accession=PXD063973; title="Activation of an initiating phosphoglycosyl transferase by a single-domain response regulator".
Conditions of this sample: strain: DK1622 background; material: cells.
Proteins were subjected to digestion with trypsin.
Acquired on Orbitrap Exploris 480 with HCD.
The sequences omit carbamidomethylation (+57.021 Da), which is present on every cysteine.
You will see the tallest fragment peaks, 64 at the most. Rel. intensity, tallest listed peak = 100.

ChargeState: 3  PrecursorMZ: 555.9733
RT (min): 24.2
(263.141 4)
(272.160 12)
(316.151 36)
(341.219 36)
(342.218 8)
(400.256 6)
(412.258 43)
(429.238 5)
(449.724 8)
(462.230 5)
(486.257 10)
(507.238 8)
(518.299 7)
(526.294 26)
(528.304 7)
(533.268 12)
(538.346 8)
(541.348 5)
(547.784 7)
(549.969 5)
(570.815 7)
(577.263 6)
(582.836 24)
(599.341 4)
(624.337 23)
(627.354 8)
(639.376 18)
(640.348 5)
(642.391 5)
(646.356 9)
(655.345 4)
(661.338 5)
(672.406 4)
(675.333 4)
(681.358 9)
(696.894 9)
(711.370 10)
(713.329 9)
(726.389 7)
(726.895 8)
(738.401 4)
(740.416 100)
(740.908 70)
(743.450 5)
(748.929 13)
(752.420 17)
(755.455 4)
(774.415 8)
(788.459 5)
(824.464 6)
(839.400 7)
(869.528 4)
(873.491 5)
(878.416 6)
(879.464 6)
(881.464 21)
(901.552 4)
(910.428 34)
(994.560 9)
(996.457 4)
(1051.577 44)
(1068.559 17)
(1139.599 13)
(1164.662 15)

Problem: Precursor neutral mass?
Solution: Subtract 1.00728 from the m/z and multiply the result by 3: 1664.898 Da.

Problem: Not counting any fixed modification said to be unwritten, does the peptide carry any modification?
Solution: The answer is no.

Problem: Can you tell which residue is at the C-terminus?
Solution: Lysine, symbol K.

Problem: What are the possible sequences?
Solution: SVSDILGLEKPDAPPK
Estimated probability: 99%

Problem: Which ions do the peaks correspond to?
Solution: 316.151: internal SDI, 341.219: y3, 412.258: y4, 429.238: internal SDIL, 526.294: y10++, 549.969: precursor-H2O+++, 582.836: y11++, 624.337: y6, 639.376: y12++, 696.894: y13++, 740.416: y14++, 752.420: y7, 881.464: y8, 994.560: y9, 1051.577: y10, 1164.662: y11

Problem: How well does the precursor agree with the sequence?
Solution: Calc. m/z 555.9734, error -0.3 ppm.

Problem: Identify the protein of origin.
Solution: Helicase HerA central domain-containing protein (MXAN_1591, Q1DBY0), residues 594 to 609.

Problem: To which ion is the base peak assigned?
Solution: The signal at m/z 740.416 is annotated y14++: the last 14 residues (SDILGLEKPDAPPK), charge 2+.